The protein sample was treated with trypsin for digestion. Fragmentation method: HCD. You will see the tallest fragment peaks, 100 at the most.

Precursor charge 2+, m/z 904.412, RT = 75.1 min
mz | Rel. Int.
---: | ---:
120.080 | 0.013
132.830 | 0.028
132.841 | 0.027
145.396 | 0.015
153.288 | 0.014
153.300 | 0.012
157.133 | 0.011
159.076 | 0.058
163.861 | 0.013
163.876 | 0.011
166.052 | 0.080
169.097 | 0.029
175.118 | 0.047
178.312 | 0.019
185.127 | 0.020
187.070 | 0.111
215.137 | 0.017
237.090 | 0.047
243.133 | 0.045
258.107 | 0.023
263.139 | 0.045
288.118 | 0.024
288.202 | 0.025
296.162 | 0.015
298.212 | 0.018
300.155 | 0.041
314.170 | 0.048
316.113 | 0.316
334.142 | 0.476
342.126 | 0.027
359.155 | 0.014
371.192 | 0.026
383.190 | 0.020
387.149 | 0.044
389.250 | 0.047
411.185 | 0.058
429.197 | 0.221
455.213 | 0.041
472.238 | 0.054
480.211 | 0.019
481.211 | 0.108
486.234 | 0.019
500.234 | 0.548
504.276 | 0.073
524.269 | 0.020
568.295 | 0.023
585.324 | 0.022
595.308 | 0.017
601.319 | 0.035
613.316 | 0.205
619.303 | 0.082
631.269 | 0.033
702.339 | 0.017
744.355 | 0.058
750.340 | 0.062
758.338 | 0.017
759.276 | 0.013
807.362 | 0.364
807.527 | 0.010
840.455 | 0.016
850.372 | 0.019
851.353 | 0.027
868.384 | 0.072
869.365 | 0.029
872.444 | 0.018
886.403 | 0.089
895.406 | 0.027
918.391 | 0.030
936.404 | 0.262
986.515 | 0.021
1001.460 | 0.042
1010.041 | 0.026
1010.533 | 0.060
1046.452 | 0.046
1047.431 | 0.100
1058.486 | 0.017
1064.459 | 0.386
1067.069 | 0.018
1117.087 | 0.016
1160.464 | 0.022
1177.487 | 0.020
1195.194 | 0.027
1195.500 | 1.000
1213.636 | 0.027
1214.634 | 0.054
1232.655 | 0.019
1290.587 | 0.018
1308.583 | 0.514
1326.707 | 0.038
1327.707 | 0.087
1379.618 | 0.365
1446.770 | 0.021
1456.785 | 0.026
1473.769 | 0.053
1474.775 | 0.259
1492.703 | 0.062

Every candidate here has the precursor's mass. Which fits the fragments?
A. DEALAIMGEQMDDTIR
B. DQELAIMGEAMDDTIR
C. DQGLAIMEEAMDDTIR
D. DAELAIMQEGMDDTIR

Option D: DAELAIMQEGMDDTIR.

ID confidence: very strong
Identified fragments: 157.133 -> int LA-CO, 159.076 -> a2, 175.118 -> y1, 185.127 -> int LA, 187.070 -> b2, 215.137 -> int TI, 243.133 -> int EL, 258.107 -> int QE, 288.118 -> a3, 288.202 -> y2, 298.212 -> int LAI, 314.170 -> int AEL, 316.113 -> b3, 389.250 -> y3, 411.185 -> b4-H2O, 429.197 -> b4, 472.238 -> a5, 500.234 -> b5, 504.276 -> y4, 585.324 -> a6, 595.308 -> b6-H2O, 613.316 -> b6, 619.303 -> y5, 744.355 -> b7, 750.340 -> y6, 807.362 -> y7, 895.406 -> prec-H2O^2+, 918.391 -> y8-H2O, 936.404 -> y8, 1001.460 -> b9, 1046.452 -> y9-H2O, 1047.431 -> y9-NH3, 1058.486 -> b10, 1064.459 -> y9, 1177.487 -> y10-H2O, 1195.500 -> y10, 1290.587 -> y11-H2O, 1308.583 -> y11, 1379.618 -> y12, 1492.703 -> y13